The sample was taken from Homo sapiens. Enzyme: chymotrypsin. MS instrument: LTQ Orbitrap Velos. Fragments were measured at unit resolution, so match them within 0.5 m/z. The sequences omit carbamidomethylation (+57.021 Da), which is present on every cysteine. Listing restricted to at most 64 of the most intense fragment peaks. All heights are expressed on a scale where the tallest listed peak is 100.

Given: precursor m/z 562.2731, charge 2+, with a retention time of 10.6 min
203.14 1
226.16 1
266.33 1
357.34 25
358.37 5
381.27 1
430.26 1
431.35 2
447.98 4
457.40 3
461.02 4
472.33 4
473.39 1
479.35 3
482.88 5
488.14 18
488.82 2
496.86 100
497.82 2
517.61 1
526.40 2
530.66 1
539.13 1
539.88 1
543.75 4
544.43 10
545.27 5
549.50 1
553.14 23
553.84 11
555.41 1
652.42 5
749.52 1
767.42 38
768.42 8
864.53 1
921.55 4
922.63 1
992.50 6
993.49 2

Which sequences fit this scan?
- GLEHSQDPGAL (99%)

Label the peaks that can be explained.
357.34 is y4, 358.37 is y4 13C, 472.33 is y5, 473.39 is y5 13C, 496.86 is b10++, 553.14 is p-H2O++, 652.42 is b6, 767.42 is b7, 768.42 is b7 13C, 921.55 is b9, 922.63 is b9 13C, 992.50 is b10, 993.49 is b10 13C

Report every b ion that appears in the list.
b6, b7, b9 and b10.